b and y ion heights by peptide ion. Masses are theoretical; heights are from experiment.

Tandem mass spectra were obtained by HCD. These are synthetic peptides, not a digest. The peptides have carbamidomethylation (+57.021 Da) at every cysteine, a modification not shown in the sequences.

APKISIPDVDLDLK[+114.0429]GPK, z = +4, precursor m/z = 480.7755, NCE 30
1213.642 (14) y10
1098.615 (23) y9
999.547 (36) y8
884.520 (19) y7
822.472 (7) b8
771.436 (39) y6
655.851 (100) y11^2
632.843 (4) b12^2
610.392 (62) b6
607.325 (7) y10^2
549.811 (9) y9^2
543.325 (35) y4
500.277 (4) y8^2
497.308 (82) b5
442.764 (6) y7^2
437.570 (15) y11^3
411.740 (4) b8^2
410.276 (11) b4
328.708 (8) y5^2
301.187 (61) y3
297.192 (9) b3
249.158 (4) b5^2
244.166 (16) y2
169.097 (7) b2
147.113 (7) y1

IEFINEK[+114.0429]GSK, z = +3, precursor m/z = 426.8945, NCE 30
1036.542 (2) y8
889.474 (31) y7
776.390 (100) y6
746.372 (3) b6
662.347 (38) y5
617.329 (1) b5
533.304 (41) y4
518.775 (7) y8^2
503.286 (3) b4
445.241 (11) y7^2
390.202 (28) b3
388.698 (5) y6^2
331.677 (1) y5^2
291.166 (61) y3
243.134 (72) b2
234.145 (11) y2
147.113 (20) y1

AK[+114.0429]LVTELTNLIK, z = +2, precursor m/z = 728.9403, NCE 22
1310.768 (15) b11
1197.684 (10) b10
1143.698 (100) y10
1084.600 (5) b9
1030.614 (79) y9
970.557 (7) b8
931.546 (79) y8
869.509 (13) b7
830.498 (19) y7
756.425 (11) b6
701.456 (14) y6
693.422 (13) y11^2
655.888 (4) b11^2
627.382 (13) b5
599.346 (6) b10^2
588.372 (15) y5
542.803 (2) b9^2
526.335 (55) b4
487.324 (10) y4
427.266 (52) b3
373.281 (4) y3
314.182 (59) b2
260.197 (9) y2
147.113 (14) y1

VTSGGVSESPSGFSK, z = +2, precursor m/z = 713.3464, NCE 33
1326.617 (5) y14
1225.570 (39) y13
1138.537 (22) y12
1081.516 (15) y11
1024.495 (13) y10
925.426 (100) y9
838.394 (21) y8
709.352 (50) y7
663.812 (3) y14^2
622.320 (61) y6
613.288 (2) y13^2
525.267 (5) y5
512.751 (1) y10^2
501.267 (6) b6
463.217 (1) y9^2
438.235 (13) y4
402.198 (23) b5
381.213 (7) y3
345.177 (2) b4
234.145 (19) y2
201.123 (38) b2
147.113 (5) y1

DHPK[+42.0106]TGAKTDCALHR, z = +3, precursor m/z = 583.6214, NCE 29
1229.606 (4) y11
872.404 (7) y7
771.357 (4) y6
748.886 (100) y13^2
700.359 (4) y12^2
656.330 (7) y5
615.306 (4) y11^2
500.753 (2) y8^2
496.299 (2) y4
312.178 (3) y2
253.093 (63) b2
175.119 (8) y1

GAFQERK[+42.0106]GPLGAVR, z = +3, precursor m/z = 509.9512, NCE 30
916.464 (10) b8
859.442 (3) b7
839.510 (3) y8
700.394 (80) y12^2
689.337 (2) b6
669.404 (10) y7
626.860 (100) y11^2
612.383 (21) y6
562.830 (74) y10^2
515.330 (12) y5
507.262 (2) b9^2
498.309 (18) y9^2
458.735 (3) b8^2
402.246 (38) y4
345.224 (3) y3
306.695 (13) y6^2
276.134 (14) b3
175.119 (5) y1
129.066 (7) b2

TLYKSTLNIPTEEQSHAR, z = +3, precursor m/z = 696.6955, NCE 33
1281.618 (3) y11
1054.491 (100) y9
1034.588 (6) b9
957.438 (25) y8
937.474 (3) y16^2
921.965 (6) b16^2
921.504 (20) b8
856.391 (20) y7
807.461 (5) b7
727.348 (16) y6
694.377 (3) b6
598.306 (13) y5
593.329 (7) b5
584.291 (5) y10^2
527.749 (36) y9^2
479.223 (4) y8^2
470.247 (9) y4
461.256 (2) b8^2
383.215 (4) y3
246.156 (4) y2
215.139 (15) b2
175.119 (14) y1